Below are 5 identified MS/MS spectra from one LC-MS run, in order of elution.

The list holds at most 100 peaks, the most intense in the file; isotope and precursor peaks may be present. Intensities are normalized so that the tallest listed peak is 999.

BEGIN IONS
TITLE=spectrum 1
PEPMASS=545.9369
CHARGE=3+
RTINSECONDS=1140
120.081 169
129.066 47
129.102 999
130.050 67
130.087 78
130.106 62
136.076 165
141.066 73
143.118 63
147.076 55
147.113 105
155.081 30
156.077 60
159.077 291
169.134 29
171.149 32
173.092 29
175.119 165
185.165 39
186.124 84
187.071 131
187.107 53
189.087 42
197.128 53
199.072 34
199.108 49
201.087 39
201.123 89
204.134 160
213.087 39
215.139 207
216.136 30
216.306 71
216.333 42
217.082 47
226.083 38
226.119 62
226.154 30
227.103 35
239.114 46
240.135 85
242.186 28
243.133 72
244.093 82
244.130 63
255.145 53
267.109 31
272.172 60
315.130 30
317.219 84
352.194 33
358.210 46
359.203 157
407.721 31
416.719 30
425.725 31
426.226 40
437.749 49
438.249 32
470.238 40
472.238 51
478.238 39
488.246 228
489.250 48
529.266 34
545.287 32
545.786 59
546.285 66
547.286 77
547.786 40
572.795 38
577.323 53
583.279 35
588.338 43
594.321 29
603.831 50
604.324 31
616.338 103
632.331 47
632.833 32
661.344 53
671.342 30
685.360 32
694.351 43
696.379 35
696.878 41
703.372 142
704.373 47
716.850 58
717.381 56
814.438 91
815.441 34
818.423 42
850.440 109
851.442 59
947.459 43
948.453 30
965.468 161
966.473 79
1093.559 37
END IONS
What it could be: {"DAQDLKDFSKESPR": "99%"}
Share of listed intensity explained: 34%
Stretches of unproven order: D1-A2
Ion assignments: 120.08 = imm(F) | 159.08 = a2 | 175.12 = y1 | 187.07 = b2 | 255.15 = y2-NH3 | 272.17 = y2 | 315.13 = b3 | 352.19 = y6(2+) | 359.20 = y3 | 416.72 = y7-H2O(2+) | 425.73 = y7(2+) | 470.24 = y4-H2O | 472.24 = int(DLKD) | 488.25 = y4 | 489.25 = y4 M+1 | 603.83 = y10(2+) | 616.34 = y5 | 661.34 = y11(2+) | 671.34 = b6 | 685.36 = y6-H2O | 703.37 = y6 | 704.37 = y6 M+1 | 716.85 = y12-NH3(2+) | 850.44 = y7 | 851.44 = y7 M+1 | 947.46 = y8-H2O | 965.47 = y8 | 966.47 = y8 M+1 | 1093.56 = y9

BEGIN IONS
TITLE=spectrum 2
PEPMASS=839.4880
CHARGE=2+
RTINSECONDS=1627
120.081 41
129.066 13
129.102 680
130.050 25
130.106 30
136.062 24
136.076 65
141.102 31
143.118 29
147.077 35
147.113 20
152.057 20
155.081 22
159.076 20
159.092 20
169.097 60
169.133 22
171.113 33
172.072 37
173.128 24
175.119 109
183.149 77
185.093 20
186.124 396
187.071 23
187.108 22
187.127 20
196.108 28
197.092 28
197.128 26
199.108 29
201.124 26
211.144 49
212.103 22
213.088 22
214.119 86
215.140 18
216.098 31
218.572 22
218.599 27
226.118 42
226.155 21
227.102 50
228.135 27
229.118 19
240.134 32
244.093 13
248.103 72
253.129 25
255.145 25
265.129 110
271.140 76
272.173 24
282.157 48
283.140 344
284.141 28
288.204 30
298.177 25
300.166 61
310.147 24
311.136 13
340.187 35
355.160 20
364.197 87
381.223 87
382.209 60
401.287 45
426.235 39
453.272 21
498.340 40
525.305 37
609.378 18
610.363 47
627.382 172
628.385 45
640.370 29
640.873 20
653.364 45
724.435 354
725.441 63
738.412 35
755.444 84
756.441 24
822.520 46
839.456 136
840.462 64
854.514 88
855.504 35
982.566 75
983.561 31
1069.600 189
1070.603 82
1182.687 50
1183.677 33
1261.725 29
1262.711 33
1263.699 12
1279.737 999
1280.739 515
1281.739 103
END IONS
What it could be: {"VNGKPLSQVQPEILR": "99%"}
Share of listed intensity explained: 59%
Protein: Ribosomal protein S9 (AA0117_g1466, A0A177E1C8)
Stretches of unproven order: V1-N2, P11-E12
Ion assignments: 172.07 = int(NG) | 173.13 = int(LS-CO) | 175.12 = y1 | 183.15 = int(PL-CO) | 186.12 = a2 | 187.13 = a2 M+1 | 196.11 = b2-H2O | 197.09 = b2-NH3 | 199.11 = int(PE-CO) | 201.12 = int(LS) | 211.14 = int(PL) | 214.12 = b2 | 216.10 = int(SQ) | 226.12 = int(QP) | 226.16 = int(KP) | 227.10 = int(PE) | 228.14 = int(QV) | 253.13 = b3-H2O | 271.14 = b3 | 288.20 = y2 | 298.18 = int(PLS) | 300.17 = int(NGK) | 340.19 = int(PEI) | 355.16 = int(QPE) | 381.22 = b4-H2O | 382.21 = b4-NH3 | 401.29 = y3 | 426.24 = int(PLSQ) | 453.27 = int(PEIL) | 525.31 = int(PLSQV) | 609.38 = b6 | 610.36 = y5-NH3 | 627.38 = y5 | 628.39 = y5 M+1 | 640.37 = y11(2+) | 640.87 = y11(2+) M+1 | 653.36 = int(PLSQVQ) | 738.41 = y6-NH3 | 755.44 = y6 | 756.44 = y6 M+1 | 854.51 = y7 | 982.57 = y8 | 983.56 = y8 M+1 | 1069.60 = y9 | 1070.60 = y9 M+1 | 1182.69 = y10 | 1261.73 = y11-H2O | 1262.71 = y11-NH3 | 1279.74 = y11 | 1280.74 = y11 M+1 | 1281.74 = y11 M+2

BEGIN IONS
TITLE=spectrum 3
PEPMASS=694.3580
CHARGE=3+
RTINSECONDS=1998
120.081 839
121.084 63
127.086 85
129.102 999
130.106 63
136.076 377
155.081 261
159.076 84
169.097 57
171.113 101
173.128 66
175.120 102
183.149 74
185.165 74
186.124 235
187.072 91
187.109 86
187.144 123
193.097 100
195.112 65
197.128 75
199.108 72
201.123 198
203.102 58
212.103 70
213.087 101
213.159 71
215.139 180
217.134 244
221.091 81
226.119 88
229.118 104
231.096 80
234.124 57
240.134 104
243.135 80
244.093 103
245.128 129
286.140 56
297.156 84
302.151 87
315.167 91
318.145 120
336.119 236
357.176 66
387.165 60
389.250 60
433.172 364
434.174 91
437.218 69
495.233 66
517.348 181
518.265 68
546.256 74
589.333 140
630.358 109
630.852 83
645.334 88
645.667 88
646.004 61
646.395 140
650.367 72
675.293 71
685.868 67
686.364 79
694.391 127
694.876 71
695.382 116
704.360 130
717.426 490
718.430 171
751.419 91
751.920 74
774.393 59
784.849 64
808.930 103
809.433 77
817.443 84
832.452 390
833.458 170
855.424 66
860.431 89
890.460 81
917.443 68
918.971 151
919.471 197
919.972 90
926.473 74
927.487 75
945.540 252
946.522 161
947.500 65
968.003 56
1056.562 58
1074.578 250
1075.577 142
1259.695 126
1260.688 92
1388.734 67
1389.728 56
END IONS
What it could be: {"FPGYDIEGKELDAETLRK": "99%"}
Share of listed intensity explained: 60%
Protein: 60S ribosomal protein (AA0117_g7267, A0A177DFZ5)
Stretches of unproven order: G8-K9, T15-K18
Ion assignments: 120.08 = imm(F) | 121.08 = imm(F) M+1 | 129.10 = y1-H2O | 130.11 = y1-H2O M+1 | 136.08 = imm(Y) | 217.13 = a2 | 245.13 = b2 | 297.16 = int(EGK-H2O) | 302.15 = b3 | 315.17 = int(EGK) | 318.15 = int(PGY) | 336.12 = int(GYD) | 433.17 = int(PGYD) | 434.17 = int(PGYD) M+1 | 495.23 = b9-H2O(2+) | 517.35 = y4 | 546.26 = int(PGYDI) | 630.36 = y11(2+) | 645.33 = y17(3+) | 645.67 = y17(3+) M+1 | 646.00 = y17(3+) M+2 | 646.40 = y5 | 685.87 = y12-H2O(2+) | 686.36 = y12-NH3(2+) | 717.43 = y6 | 718.43 = y6 M+1 | 751.42 = y13(2+) | 751.92 = y13(2+) M+1 | 808.93 = y14(2+) | 809.43 = y14(2+) M+1 | 832.45 = y7 | 833.46 = y7 M+1 | 890.46 = y15(2+) | 918.97 = y16(2+) | 919.47 = y16(2+) M+1 | 919.97 = y16(2+) M+2 | 945.54 = y8 | 1056.56 = y9-H2O | 1074.58 = y9 | 1075.58 = y9 M+1 | 1259.70 = y11 | 1260.69 = y11 M+1 | 1388.73 = y12 | 1389.73 = y12 M+1

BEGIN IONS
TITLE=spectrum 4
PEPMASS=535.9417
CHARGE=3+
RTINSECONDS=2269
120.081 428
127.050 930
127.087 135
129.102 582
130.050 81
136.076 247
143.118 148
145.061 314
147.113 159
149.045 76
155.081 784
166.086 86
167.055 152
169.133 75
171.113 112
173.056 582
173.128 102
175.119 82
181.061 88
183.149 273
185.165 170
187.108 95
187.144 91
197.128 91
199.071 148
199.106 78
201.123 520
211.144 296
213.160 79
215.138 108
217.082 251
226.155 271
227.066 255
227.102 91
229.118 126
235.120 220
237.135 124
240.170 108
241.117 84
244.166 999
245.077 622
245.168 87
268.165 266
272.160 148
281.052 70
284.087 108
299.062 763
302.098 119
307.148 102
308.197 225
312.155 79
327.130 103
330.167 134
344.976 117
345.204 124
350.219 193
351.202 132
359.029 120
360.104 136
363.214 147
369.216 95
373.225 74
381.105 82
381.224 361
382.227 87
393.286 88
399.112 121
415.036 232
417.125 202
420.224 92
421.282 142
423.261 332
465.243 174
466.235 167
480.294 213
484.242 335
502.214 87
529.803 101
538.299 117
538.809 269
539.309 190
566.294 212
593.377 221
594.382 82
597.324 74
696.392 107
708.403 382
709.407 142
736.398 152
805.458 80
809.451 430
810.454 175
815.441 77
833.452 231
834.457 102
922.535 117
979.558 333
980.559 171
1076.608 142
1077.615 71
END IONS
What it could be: {"GDEDIPGLTDIVHPK": "99%"}
Share of listed intensity explained: 43%
Stretches of unproven order: G1-D2
Ion assignments: 129.10 = y1-H2O | 145.06 = a2 | 147.11 = y1 | 173.06 = b2 | 226.16 = y2-H2O | 244.17 = y2 | 245.17 = y2 M+1 | 268.17 = int(IPG) | 272.16 = int(GLT) | 284.09 = b3-H2O | 302.10 = b3 | 312.16 = int(LTD-H2O) | 330.17 = int(LTD) | 350.22 = int(IVH) | 360.10 = int(DED) | 363.21 = y3-H2O | 369.22 = int(PGLT) | 381.22 = y3 | 382.23 = y3 M+1 | 399.11 = b4-H2O | 417.13 = b4 | 465.24 = int(DIVH) | 480.29 = y4 | 484.24 = int(PGLTD) | 529.80 = y10-H2O(2+) | 538.81 = y10(2+) | 539.31 = y10(2+) M+1 | 593.38 = y5 | 594.38 = y5 M+1 | 597.32 = int(PGLTDI) | 708.40 = y6 | 709.41 = y6 M+1 | 809.45 = y7 | 810.45 = y7 M+1 | 922.54 = y8 | 979.56 = y9 | 980.56 = y9 M+1 | 1076.61 = y10 | 1077.62 = y10 M+1

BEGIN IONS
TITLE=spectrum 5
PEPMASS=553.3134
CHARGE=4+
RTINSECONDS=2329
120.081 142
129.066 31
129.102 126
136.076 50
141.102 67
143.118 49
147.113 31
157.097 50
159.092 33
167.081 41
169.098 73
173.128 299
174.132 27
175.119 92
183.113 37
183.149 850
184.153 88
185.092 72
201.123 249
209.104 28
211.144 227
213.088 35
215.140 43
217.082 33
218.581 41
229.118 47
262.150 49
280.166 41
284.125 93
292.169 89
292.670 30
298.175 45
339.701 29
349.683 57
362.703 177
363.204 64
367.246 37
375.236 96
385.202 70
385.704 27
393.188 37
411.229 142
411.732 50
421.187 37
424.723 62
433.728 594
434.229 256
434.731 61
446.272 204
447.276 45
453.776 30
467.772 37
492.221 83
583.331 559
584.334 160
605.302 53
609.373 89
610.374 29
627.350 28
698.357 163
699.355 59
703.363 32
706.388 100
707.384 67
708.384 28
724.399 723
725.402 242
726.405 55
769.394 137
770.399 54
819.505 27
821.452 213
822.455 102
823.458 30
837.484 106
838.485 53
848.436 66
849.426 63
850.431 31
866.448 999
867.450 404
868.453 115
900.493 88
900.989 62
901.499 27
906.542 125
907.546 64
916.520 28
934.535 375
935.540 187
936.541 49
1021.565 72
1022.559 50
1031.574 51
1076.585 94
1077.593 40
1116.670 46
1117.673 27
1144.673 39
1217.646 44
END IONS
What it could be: {"ISPLPIRIEDPIPADHAISR": "99%"}
Share of listed intensity explained: 73%
Stretches of unproven order: I1-S2, P5-D10, P11-I12
Ion assignments: 141.10 = int(PA-CO) | 157.10 = int(SP-CO) | 167.08 = int(SP-H2O) | 169.10 = int(PA) | 173.13 = a2 | 174.13 = a2 M+1 | 175.12 = y1 | 183.11 = b2-H2O | 183.15 = int(PL-CO) | 184.15 = int(PL-CO) M+1 | 185.09 = int(SP) | 201.12 = b2 | 209.10 = int(HA) | 211.14 = int(PL) | 213.09 = int(DP) | 262.15 = y2 | 280.17 = b3-H2O | 284.13 = int(PAD) | 292.17 = y5(2+) | 292.67 = y5(2+) M+1 | 298.18 = b3 | 349.68 = y6(2+) | 367.25 = int(PIR) | 375.24 = y3 | 385.20 = y7(2+) | 385.70 = y7(2+) M+1 | 424.72 = y8-H2O(2+) | 433.73 = y8(2+) | 434.23 = y8(2+) M+1 | 434.73 = y8(2+) M+2 | 446.27 = y4 | 447.28 = y4 M+1 | 492.22 = int(PADHA) | 583.33 = y5 | 584.33 = y5 M+1 | 605.30 = int(PADHAI) | 609.37 = int(PIRIE) | 610.37 = int(PIRIE) M+1 | 698.36 = y6 | 699.36 = y6 M+1 | 724.40 = int(PIRIED) | 725.40 = int(PIRIED) M+1 | 726.41 = int(PIRIED) M+2 | 769.39 = y7 | 770.40 = y7 M+1 | 848.44 = y8-H2O | 849.43 = y8-NH3 | 850.43 = y8-NH3 M+1 | 866.45 = y8 | 867.45 = y8 M+1 | 868.45 = y8 M+2 | 900.49 = y16(2+) | 900.99 = y16(2+) M+1 | 1076.59 = y10 | 1077.59 = y10 M+1

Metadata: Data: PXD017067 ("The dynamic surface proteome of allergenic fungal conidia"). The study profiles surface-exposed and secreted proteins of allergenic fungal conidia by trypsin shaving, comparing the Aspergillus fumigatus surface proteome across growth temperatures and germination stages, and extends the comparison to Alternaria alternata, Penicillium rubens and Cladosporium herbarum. Conditions of this sample: organism: Alternaria alternata; material: resting conidia. Digest: trypsin. Spectra were acquired on Q Exactive.